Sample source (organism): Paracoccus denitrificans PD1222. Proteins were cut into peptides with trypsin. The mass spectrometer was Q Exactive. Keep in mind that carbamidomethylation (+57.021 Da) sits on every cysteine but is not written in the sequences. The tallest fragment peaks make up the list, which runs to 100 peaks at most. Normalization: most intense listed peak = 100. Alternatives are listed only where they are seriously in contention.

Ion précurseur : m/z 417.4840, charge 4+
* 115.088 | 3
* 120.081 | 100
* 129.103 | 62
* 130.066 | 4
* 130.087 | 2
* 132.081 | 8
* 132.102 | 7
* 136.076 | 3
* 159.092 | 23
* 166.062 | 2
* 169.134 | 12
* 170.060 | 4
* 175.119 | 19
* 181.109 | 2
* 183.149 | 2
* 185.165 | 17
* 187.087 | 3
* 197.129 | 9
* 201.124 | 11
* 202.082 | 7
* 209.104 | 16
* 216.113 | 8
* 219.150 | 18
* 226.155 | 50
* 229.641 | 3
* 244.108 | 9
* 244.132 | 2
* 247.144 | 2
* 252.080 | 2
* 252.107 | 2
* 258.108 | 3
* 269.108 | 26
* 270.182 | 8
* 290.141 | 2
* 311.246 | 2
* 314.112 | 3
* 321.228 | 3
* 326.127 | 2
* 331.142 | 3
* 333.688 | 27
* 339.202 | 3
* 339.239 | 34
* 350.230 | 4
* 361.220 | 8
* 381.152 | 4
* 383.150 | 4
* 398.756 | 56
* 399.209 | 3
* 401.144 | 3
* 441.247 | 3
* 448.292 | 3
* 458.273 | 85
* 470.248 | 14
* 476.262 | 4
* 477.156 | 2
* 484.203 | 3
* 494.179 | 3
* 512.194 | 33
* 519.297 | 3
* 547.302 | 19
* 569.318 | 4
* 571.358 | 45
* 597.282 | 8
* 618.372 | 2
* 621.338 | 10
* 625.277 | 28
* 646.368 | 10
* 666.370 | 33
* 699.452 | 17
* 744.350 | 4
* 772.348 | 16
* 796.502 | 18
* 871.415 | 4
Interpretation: MHGGEIFVPKIPSVR [99%]
PTMs: none
Monoisotopic mass: 1665.9025 Da
Precursor error: +2.6 ppm
Explained intensity: 63%
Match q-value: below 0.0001
Taxon: Paracoccus denitrificans
Measured neutral mass: 1665.907 Da
Residues whose order the peaks leave open: M1-H2, S13-V14
Matched peaks: 120.081 [imm(F)]; 169.134 [internal VP-CO]; 175.119 [y1]; 197.129 [internal VP]; 219.150 [internal FV-CO]; 226.155 [internal PK]; 229.641 [y4(2+)]; 247.144 [internal FV]; 269.108 [b2]; 326.127 [b3]; 339.239 [internal PKI]; 350.230 [y6(2+)]; 361.220 [y3]; 381.152 [internal HGGE]; 383.150 [b4]; 398.756 [y7(2+)]; 441.247 [y4-NH3]; 448.292 [y8(2+)]; 458.273 [y4]; 494.179 [b5-H2O]; 512.194 [b5]; 571.358 [y5]; 597.282 [a6]; 625.277 [b6]; 699.452 [y6]; 744.350 [a7]; 772.348 [b7]; 796.502 [y7]; 871.415 [b8]